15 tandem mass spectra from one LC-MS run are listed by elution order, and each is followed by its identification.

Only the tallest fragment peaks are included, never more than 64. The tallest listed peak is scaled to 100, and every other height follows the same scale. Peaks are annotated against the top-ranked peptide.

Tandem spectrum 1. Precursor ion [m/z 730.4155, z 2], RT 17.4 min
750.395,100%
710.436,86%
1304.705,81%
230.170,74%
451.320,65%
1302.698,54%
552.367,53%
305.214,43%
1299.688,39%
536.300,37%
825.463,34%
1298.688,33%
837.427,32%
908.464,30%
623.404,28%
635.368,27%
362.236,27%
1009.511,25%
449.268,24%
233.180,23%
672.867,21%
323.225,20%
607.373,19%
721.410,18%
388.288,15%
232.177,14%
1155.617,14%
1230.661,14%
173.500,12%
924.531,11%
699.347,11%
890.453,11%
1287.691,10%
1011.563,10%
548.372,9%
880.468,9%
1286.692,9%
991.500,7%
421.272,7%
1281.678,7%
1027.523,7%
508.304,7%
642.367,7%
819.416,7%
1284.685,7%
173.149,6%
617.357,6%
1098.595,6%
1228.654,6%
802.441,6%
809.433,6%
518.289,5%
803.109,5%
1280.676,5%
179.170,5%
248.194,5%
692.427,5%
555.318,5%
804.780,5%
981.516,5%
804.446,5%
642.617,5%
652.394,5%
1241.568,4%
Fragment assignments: 451.320 [y1 +K(tmtpro)], 552.367 [y2 +T], 623.404 [y3 +A], 710.436 [y4 +S], 825.463 [y5 +D], 924.531 [y6 +V], 1011.563 [y7 +S], 1098.595 [y8 +S], 362.236 [b1 +(tmtpro)-G], 449.268 [b2 +S], 536.300 [b3 +S], 635.368 [b4 +V], 750.395 [b5 +D], 837.427 [b6 +S], 908.464 [b7 +A], 1009.511 [b8 +T], 692.427 [y4-H2O], 518.289 [b3-H2O], 617.357 [b4-H2O], 819.416 [b6-H2O], 890.453 [b7-H2O], 991.500 [b8-H2O], 421.272 [a2], 508.304 [a3], 607.373 [a4], 809.433 [a6], 880.468 [a7], 981.516 [a8], 721.410 [precursor-H2O++], 305.214 [cleaved tag]
Possible sequences:
  (tmtpro)-GSSVDSATK(tmtpro) | firm, 99%

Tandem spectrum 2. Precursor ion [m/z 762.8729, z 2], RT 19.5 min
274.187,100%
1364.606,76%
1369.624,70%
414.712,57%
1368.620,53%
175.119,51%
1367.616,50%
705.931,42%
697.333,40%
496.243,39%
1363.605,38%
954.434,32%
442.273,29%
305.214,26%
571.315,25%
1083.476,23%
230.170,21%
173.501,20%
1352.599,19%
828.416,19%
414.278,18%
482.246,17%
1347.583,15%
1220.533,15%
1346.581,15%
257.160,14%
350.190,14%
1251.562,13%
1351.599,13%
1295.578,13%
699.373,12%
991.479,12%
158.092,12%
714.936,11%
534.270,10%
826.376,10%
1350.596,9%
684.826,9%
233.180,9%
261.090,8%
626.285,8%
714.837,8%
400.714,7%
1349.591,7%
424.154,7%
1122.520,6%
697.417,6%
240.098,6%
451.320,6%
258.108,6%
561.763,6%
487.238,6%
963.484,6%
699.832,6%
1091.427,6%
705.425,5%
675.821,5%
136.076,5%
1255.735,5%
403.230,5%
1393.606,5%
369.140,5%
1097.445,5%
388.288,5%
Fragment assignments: 175.119 [y1 +R], 274.187 [y2 +V], 403.230 [y3 +E], 534.270 [y4 +M], 697.333 [y5 +Y], 826.376 [y6 +E], 954.434 [y7 +Q], 1083.476 [y8 +E], 442.273 [b1 +(tmtpro)-H], 571.315 [b2 +E], 699.373 [b3 +Q], 828.416 [b4 +E], 414.712 [b4++], 991.479 [b5 +Y], 496.243 [b5++], 1122.520 [b6 +M], 561.763 [b6++], 1251.562 [b7 +E], 626.285 [b7++], 675.821 [b8++ +V], 158.092 [y1-NH3], 257.160 [y2-NH3], 487.238 [b5-H2O++], 414.278 [a1], 963.484 [a5], 240.098 [int. EQ-H2O], 258.108 [int. EQ], 261.090 [int. ME], 424.154 [int. EYM], 136.076 [Imm-Y], 305.214 [cleaved tag]
Possible sequences:
  (tmtpro)-HEQEYMEVR | firm, 99%

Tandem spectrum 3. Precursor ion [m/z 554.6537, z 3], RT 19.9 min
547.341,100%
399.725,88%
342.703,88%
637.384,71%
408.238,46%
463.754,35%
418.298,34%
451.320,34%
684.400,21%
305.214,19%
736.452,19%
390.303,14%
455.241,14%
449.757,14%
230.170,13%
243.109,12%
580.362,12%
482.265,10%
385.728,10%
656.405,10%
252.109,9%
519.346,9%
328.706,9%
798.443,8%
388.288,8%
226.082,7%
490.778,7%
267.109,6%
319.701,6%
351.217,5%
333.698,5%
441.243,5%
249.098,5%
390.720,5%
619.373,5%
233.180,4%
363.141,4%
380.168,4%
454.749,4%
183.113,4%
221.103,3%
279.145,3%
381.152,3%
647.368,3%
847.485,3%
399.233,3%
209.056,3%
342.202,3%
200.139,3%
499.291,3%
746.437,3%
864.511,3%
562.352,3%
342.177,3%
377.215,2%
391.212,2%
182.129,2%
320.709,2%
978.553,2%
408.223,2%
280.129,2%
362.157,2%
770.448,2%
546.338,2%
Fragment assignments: 451.320 [y1 +K(tmtpro)], 580.362 [y2 +E], 637.384 [y3 +G], 736.452 [y4 +V], 864.511 [y5 +Q], 978.553 [y6 +N], 418.298 [b1 +(tmtpro)-I], 547.341 [b2 +E], 684.400 [b3 +H], 342.703 [b3++], 798.443 [b4 +N], 399.725 [b4++], 463.754 [b5++ +Q], 562.352 [y2-H2O], 619.373 [y3-H2O], 847.485 [y5-NH3], 333.698 [b3-H2O++], 390.720 [b4-H2O++], 391.212 [b4-NH3++], 454.749 [b5-H2O++], 455.241 [b5-NH3++], 390.303 [a1], 519.346 [a2], 656.405 [a3], 770.448 [a4], 243.109 [int. NQ], 249.098 [int. EH-H2O], 252.109 [int. HN], 267.109 [int. EH], 342.177 [int. NQV], 363.141 [int. EHN-H2O], 380.168 [int. HNQ], 381.152 [int. EHN], 305.214 [cleaved tag]
Possible sequences:
  (tmtpro)-IEHNQVGEK(tmtpro) | firm, 99%

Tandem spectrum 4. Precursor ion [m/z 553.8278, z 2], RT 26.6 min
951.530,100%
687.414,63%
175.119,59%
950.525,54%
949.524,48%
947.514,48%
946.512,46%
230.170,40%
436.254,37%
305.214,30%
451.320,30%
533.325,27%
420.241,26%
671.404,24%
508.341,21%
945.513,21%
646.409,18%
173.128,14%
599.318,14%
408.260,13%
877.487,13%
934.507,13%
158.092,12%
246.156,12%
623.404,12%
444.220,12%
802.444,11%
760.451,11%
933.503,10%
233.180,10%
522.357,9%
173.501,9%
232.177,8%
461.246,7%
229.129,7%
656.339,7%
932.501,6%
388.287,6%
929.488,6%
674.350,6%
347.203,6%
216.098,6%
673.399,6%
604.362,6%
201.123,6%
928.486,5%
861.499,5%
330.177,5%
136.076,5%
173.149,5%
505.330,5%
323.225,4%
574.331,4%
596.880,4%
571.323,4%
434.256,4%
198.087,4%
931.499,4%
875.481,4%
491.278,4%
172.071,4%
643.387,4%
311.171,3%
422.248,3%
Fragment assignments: 175.119 [y1 +R], 246.156 [y2 +A], 347.203 [y3 +T], 461.246 [y4 +N], 574.331 [y5 +I], 687.414 [y6 +I], 420.241 [b1 +(tmtpro)-D], 533.325 [b2 +I], 646.409 [b3 +I], 760.451 [b4 +N], 861.499 [b5 +T], 158.092 [y1-NH3], 229.129 [y2-NH3], 330.177 [y3-NH3], 444.220 [y4-NH3], 505.330 [a2], 305.214 [cleaved tag]
Possible sequences:
  (tmtpro)-DIINTAR | firm, 99%

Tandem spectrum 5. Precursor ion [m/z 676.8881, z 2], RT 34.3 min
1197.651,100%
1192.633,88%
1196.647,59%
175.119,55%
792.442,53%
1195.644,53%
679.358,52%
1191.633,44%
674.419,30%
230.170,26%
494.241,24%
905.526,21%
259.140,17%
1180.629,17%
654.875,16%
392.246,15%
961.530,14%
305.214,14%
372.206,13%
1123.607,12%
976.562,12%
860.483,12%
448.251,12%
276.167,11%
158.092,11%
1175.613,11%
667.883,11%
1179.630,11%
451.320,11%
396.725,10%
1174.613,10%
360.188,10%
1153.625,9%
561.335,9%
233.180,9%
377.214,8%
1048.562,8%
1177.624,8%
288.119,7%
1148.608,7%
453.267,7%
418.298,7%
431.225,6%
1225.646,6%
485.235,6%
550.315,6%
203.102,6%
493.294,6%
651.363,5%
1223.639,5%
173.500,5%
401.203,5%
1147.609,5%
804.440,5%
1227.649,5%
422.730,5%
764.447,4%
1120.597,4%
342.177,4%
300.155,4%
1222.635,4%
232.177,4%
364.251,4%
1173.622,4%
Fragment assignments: 175.119 [y1 +R], 276.167 [y2 +T], 377.214 [y3 +T], 448.251 [y4 +A], 561.335 [y5 +L], 674.419 [y6 +L], 860.483 [y8 +GE], 961.530 [y9 +T], 392.246 [b1 +(tmtpro)-S], 493.294 [b2 +T], 550.315 [b3 +G], 679.358 [b4 +E], 792.442 [b5 +L], 905.526 [b6 +L], 976.562 [b7 +A], 158.092 [y1-NH3], 259.140 [y2-NH3], 360.188 [y3-NH3], 431.225 [y4-NH3], 364.251 [a1], 651.363 [a4], 764.447 [a5], 667.883 [precursor-H2O++], 288.119 [int. TGE], 300.155 [int. GEL], 401.203 [int. TGEL], 305.214 [cleaved tag]
Possible sequences:
  (tmtpro)-STGELLATTR | firm, 99%

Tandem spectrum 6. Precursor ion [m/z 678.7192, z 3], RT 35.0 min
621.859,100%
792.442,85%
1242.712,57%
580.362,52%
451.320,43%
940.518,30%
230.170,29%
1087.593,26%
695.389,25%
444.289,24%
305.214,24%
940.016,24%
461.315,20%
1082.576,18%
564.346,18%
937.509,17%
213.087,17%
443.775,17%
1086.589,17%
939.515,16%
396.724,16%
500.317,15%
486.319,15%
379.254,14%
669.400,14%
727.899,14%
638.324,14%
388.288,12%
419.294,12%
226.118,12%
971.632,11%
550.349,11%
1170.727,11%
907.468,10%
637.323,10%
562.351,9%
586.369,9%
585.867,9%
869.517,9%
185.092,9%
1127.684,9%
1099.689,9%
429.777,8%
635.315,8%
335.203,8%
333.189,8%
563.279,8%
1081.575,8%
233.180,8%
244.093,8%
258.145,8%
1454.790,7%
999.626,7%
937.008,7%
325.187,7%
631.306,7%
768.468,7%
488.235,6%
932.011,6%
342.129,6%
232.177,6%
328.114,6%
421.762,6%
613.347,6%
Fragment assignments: 451.320 [y1 +K(tmtpro)], 580.362 [y2 +E], 695.389 [y3 +D], 792.442 [y4 +P], 396.724 [y4++], 907.468 [y5 +D], 461.315 [b1 +(tmtpro)-R], 443.775 [b5++], 999.626 [b6 +L], 500.317 [b6++], 1127.684 [b7 +Q], 564.346 [b7++], 1242.712 [b8 +D], 621.859 [b8++], 1454.790 [b10 +PD], 727.899 [b10++], 562.351 [y2-H2O], 669.400 [b3-NH3], 335.203 [b3-NH3++], 768.468 [b4-NH3], 869.517 [b5-NH3], 613.347 [b8-NH3++], 971.632 [a6], 1099.689 [a7], 185.092 [int. DP-CO], 213.087 [int. DP], 226.118 [int. PQ], 244.093 [int. QD], 325.187 [int. PQV], 328.114 [int. DPD], 342.129 [int. PDE], 305.214 [cleaved tag]
Possible sequences:
  (tmtpro)-RPQVTLQDPDEK(tmtpro) | firm, 99%

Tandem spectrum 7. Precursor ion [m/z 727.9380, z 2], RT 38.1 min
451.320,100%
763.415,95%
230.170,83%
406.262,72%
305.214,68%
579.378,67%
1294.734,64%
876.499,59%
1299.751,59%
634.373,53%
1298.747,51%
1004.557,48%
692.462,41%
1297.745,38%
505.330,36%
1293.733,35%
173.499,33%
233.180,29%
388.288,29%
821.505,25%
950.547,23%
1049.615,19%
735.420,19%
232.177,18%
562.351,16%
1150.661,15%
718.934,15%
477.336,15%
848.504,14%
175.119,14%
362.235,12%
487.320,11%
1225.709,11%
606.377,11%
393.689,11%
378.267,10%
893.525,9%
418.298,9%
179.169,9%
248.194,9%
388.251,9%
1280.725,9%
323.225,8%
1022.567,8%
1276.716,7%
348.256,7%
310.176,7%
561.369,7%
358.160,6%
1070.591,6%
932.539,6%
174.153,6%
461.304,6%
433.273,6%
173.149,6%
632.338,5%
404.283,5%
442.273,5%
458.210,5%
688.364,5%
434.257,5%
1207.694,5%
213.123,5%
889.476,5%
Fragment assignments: 451.320 [y1 +K(tmtpro)], 579.378 [y2 +Q], 692.462 [y3 +L], 821.505 [y4 +E], 950.547 [y5 +E], 1049.615 [y6 +V], 406.262 [b1 +(tmtpro)-T], 505.330 [b2 +V], 634.373 [b3 +E], 763.415 [b4 +E], 876.499 [b5 +L], 1004.557 [b6 +Q], 561.369 [y2-H2O], 562.351 [y2-NH3], 932.539 [y5-H2O], 487.320 [b2-H2O], 378.267 [a1], 477.336 [a2], 606.377 [a3], 735.420 [a4], 848.504 [a5], 718.934 [precursor-H2O++], 358.160 [int. VEE], 305.214 [cleaved tag]
Possible sequences:
  (tmtpro)-TVEELQK(tmtpro) | firm, 99%

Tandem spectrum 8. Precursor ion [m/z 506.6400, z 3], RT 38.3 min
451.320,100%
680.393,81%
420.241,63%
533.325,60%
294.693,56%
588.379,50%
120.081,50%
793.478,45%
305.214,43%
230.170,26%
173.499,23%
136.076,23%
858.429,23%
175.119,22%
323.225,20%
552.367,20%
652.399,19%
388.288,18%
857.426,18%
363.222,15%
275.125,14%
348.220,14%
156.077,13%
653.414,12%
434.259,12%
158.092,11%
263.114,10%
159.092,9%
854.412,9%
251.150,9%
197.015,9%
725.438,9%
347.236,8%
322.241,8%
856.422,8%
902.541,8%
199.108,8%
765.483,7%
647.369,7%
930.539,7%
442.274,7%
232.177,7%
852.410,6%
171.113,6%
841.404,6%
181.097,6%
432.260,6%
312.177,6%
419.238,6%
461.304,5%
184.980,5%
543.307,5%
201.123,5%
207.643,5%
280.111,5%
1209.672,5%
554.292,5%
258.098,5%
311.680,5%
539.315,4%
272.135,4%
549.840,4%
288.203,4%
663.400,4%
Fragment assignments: 451.320 [y1 +K(tmtpro)], 588.379 [y2 +H], 294.693 [y2++], 725.438 [y3 +H], 363.222 [y3++], 549.840 [y6++ +LFL], 420.241 [b1 +(tmtpro)-D], 533.325 [b2 +L], 680.393 [b3 +F], 793.478 [b4 +L], 930.539 [b5 +H], 652.399 [a3], 765.483 [a4], 902.541 [a5], 251.150 [int. LH], 275.125 [int. HH], 120.081 [Imm-F], 305.214 [cleaved tag]
Possible sequences:
  (tmtpro)-DLFLHHK(tmtpro) | good, 95%

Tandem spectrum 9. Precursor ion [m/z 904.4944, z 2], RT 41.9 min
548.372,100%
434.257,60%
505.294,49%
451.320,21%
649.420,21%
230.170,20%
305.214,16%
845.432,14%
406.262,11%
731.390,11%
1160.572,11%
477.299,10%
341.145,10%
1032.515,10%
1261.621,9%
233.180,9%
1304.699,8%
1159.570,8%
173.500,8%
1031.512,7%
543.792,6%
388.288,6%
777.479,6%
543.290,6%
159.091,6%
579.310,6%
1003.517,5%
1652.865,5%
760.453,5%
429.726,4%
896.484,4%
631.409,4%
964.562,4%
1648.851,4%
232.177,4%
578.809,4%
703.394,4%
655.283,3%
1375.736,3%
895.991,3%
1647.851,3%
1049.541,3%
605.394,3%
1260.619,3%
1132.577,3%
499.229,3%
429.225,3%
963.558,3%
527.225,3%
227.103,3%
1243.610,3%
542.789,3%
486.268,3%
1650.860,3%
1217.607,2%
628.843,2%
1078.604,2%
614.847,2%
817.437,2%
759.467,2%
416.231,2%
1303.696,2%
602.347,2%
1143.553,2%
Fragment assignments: 451.320 [y1 +K(tmtpro)], 548.372 [y2 +P], 649.420 [y3 +T], 777.479 [y4 +Q], 963.558 [y5 +W], 1303.696 [y8 +PEN], 434.257 [b1 +(tmtpro)-E], 505.294 [b2 +A], 602.347 [b3 +P], 731.390 [b4 +E], 845.432 [b5 +N], 1031.512 [b6 +W], 1159.570 [b7 +Q], 1260.619 [b8 +T], 631.409 [y3-H2O], 759.467 [y4-H2O], 760.453 [y4-NH3], 406.262 [a1], 477.299 [a2], 703.394 [a4], 817.437 [a5], 1003.517 [a6], 227.103 [int. PE], 341.145 [int. PEN], 527.225 [int. PENW], 655.283 [int. PENWQ], 159.091 [Imm-W], 305.214 [cleaved tag], 1160.572 [b7 isotope]
Possible sequences:
  (tmtpro)-EAPENWQTPK(tmtpro) | firm, 99%

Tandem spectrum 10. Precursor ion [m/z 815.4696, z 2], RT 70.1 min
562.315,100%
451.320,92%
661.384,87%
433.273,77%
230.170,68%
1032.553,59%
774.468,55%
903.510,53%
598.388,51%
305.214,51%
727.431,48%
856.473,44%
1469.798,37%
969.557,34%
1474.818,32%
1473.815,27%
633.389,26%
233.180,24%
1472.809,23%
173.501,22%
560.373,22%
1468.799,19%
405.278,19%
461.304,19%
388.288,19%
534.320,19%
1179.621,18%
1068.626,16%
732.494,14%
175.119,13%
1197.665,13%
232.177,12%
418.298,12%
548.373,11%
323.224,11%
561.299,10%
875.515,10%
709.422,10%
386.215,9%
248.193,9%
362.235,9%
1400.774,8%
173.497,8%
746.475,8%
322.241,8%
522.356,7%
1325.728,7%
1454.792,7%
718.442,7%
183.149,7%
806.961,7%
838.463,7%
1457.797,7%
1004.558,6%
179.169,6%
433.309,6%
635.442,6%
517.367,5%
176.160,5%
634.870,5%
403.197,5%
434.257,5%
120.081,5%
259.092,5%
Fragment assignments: 451.320 [y1 +K(tmtpro)], 598.388 [y2 +F], 727.431 [y3 +E], 856.473 [y4 +E], 969.557 [y5 +L], 1068.626 [y6 +V], 1197.665 [y7 +E], 433.273 [b1 +(tmtpro)-Q], 562.315 [b2 +E], 661.384 [b3 +V], 774.468 [b4 +L], 903.510 [b5 +E], 1032.553 [b6 +E], 1179.621 [b7 +F], 433.309 [y1-H2O], 709.422 [y3-H2O], 838.463 [y4-H2O], 405.278 [a1], 534.320 [a2], 633.389 [a3], 746.475 [a4], 875.515 [a5], 1004.558 [a6], 806.961 [precursor-NH3++], 259.092 [int. EE], 120.081 [Imm-F], 305.214 [cleaved tag]
Possible sequences:
  (tmtpro)-QEVLEEFK(tmtpro) | firm, 99%

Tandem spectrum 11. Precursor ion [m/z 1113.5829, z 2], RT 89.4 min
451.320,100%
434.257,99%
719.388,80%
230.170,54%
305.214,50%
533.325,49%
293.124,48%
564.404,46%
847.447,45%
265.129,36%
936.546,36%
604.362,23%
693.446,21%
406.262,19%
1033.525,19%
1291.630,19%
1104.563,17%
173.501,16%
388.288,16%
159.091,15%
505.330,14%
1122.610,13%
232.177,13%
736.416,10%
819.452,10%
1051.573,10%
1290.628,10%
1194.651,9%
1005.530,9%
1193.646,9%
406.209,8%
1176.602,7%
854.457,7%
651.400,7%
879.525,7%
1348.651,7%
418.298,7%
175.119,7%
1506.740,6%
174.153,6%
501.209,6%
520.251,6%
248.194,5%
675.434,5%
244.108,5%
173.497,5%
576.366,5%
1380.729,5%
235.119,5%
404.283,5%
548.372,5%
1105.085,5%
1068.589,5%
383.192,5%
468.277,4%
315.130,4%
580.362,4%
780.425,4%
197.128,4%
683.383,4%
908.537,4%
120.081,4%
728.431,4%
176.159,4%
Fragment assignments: 451.320 [y1 +K(tmtpro)], 564.404 [y2 +L], 693.446 [y3 +E], 879.525 [y4 +W], 936.546 [y5 +G], 1051.573 [y6 +D], 1122.610 [y7 +A], 1193.646 [y8 +A], 434.257 [b1 +(tmtpro)-E], 533.325 [b2 +V], 604.362 [b3 +A], 719.388 [b4 +D], 847.447 [b5 +Q], 1033.525 [b6 +W], 1104.563 [b7 +A], 1290.628 [b9 +AD], 675.434 [y3-H2O], 406.262 [a1], 505.330 [a2], 576.366 [a3], 819.452 [a5], 1005.530 [a6], 244.108 [int. GW], 315.130 [int. ADQ], 501.209 [int. ADQW], 159.091 [Imm-W], 305.214 [cleaved tag], 1194.651 [y8 isotope]
Possible sequences:
  (tmtpro)-EVADQWAADGWELK(tmtpro) | firm, 99%

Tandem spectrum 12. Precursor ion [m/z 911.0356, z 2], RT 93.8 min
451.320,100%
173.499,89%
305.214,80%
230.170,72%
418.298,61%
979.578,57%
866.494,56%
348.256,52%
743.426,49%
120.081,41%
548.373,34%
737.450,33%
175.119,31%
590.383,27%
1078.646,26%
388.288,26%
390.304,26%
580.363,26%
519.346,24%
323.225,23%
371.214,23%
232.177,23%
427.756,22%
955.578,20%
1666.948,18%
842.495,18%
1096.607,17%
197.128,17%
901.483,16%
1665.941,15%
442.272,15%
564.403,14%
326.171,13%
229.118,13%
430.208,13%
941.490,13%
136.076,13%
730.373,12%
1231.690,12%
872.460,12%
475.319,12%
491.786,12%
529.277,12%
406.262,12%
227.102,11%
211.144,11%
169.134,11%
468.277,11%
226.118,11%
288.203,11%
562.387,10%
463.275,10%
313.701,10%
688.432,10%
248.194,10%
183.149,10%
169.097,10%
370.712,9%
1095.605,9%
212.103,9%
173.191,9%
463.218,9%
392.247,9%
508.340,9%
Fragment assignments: 451.320 [y1 +K(tmtpro)], 580.363 [y2 +E], 743.426 [y3 +Y], 842.495 [y4 +V], 955.578 [y5 +L], 1231.690 [y7 +FE], 418.298 [b1 +(tmtpro)-L], 519.346 [b2 +T], 590.383 [b3 +A], 737.450 [b4 +F], 866.494 [b5 +E], 979.578 [b6 +L], 1078.646 [b7 +V], 390.304 [a1], 562.387 [a3], 120.081 [Imm-F], 136.076 [Imm-Y], 305.214 [cleaved tag]
Possible sequences:
  (tmtpro)-LTAFELVYEK(tmtpro) | firm, 99%

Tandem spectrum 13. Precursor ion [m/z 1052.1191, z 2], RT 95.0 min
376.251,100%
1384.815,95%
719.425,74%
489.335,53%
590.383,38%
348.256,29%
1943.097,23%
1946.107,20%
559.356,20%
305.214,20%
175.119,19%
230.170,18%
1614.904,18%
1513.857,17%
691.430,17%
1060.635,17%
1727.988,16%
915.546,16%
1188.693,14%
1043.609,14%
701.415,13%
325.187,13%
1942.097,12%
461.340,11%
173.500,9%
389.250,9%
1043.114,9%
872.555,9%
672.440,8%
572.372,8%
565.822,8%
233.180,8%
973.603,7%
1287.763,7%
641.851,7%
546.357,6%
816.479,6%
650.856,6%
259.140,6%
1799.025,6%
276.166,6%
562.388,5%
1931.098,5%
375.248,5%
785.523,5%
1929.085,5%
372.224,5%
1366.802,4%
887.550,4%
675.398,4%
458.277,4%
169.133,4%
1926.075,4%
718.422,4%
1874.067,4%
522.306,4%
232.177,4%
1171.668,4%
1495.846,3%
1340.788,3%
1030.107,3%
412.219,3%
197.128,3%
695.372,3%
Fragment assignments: 175.119 [y1 +R], 276.166 [y2 +T], 389.250 [y3 +L], 559.356 [y5 +GI], 672.440 [y6 +I], 785.523 [y7 +L], 872.555 [y8 +S], 973.603 [y9 +T], 1060.635 [y10 +S], 1188.693 [y11 +Q], 1287.763 [y12 +V], 1384.815 [y13 +P], 1513.857 [y14 +E], 1614.904 [y15 +T], 1727.988 [y16 +L], 376.251 [b1 +(tmtpro)-A], 489.335 [b2 +L], 590.383 [b3 +T], 719.425 [b4 +E], 816.479 [b5 +P], 915.546 [b6 +V], 1043.609 [b7 +Q], 259.140 [y2-NH3], 372.224 [y3-NH3], 522.306 [y10-NH3++], 1171.668 [y11-NH3], 1366.802 [y13-H2O], 1495.846 [y14-H2O], 572.372 [b3-H2O], 701.415 [b4-H2O], 348.256 [a1], 461.340 [a2], 562.388 [a3], 691.430 [a4], 887.550 [a6], 1043.114 [precursor-H2O++], 169.133 [int. PV-CO], 197.128 [int. PV], 325.187 [int. PVQ], 412.219 [int. PVQS], 305.214 [cleaved tag]
Possible sequences:
  (tmtpro)-ALTEPVQSTSLIGILTR | firm, 99%

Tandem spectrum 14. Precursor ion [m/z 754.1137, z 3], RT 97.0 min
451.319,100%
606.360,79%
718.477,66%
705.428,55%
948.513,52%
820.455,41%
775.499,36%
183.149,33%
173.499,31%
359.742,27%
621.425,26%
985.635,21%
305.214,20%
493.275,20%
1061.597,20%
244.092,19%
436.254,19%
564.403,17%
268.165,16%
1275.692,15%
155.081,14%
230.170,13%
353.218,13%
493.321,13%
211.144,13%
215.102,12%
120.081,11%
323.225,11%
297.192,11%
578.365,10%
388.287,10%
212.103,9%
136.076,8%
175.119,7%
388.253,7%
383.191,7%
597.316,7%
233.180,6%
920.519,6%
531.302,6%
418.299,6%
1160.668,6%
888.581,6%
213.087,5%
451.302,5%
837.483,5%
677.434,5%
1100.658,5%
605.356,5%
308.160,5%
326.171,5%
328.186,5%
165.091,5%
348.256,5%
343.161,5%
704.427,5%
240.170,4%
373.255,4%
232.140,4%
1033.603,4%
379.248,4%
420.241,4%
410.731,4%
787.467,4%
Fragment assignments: 451.319 [y1 +K(tmtpro)], 564.403 [y2 +I], 621.425 [y3 +G], 718.477 [y4 +P], 359.742 [y4++], 775.499 [y5 +G], 388.253 [y5++], 888.581 [y6 +L], 985.635 [y7 +P], 493.321 [y7++], 1100.658 [y8 +D], 436.254 [b1 +(tmtpro)-M], 493.275 [b2 +G], 606.360 [b3 +L], 705.428 [b4 +V], 820.455 [b5 +D], 948.513 [b6 +Q], 1061.597 [b7 +L], 1160.668 [b8 +V], 1275.692 [b9 +D], 578.365 [a3], 677.434 [a4], 920.519 [a6], 1033.603 [a7], 155.081 [int. GP], 183.149 [int. PL-CO], 211.144 [int. PL], 212.103 [int. GPG], 213.087 [int. DP], 215.102 [int. VD], 244.092 [int. DQ], 268.165 [int. PLG], 326.171 [int. DPL], 328.186 [int. LVD], 343.161 [int. VDQ], 383.191 [int. DPLG], 305.214 [cleaved tag]
Possible sequences:
  (tmtpro)-MGLVDQLVDPLGPGIK(tmtpro) | firm, 99%

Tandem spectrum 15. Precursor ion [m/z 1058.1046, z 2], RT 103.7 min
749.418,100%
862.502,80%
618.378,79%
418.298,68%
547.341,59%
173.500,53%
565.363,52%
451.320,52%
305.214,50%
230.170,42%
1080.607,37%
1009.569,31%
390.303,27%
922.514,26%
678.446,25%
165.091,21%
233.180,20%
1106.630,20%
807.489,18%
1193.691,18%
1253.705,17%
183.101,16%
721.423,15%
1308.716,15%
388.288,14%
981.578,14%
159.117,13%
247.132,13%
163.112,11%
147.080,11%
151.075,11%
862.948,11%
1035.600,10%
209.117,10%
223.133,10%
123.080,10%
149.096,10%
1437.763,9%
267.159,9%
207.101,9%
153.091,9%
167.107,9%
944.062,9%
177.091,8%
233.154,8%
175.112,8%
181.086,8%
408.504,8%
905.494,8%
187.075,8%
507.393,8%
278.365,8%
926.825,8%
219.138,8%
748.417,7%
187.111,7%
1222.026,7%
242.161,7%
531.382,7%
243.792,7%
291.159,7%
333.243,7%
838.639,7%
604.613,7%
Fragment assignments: 451.320 [y1 +K(tmtpro)], 565.363 [y2 +N], 678.446 [y3 +I], 807.489 [y4 +E], 922.514 [y5 +D], 1035.600 [y6 +I], 1106.630 [y7 +A], 1253.705 [y8 +F], 418.298 [b1 +(tmtpro)-L], 547.341 [b2 +E], 618.378 [b3 +A], 749.418 [b4 +M], 862.502 [b5 +L], 1009.569 [b6 +F], 1080.607 [b7 +A], 1193.691 [b8 +I], 1308.716 [b9 +D], 1437.763 [b10 +E], 905.494 [y5-NH3], 390.303 [a1], 721.423 [a4], 981.578 [a6], 305.214 [cleaved tag]
Possible sequences:
  (tmtpro)-LEAMLFAIDEINK(tmtpro) | firm, 99%

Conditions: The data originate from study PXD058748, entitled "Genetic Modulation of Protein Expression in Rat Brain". Organism(s): Rattus norvegicus. Sample conditions: material: whole brain. The digestion used trypsin. These are HCD spectra acquired on Orbitrap Fusion.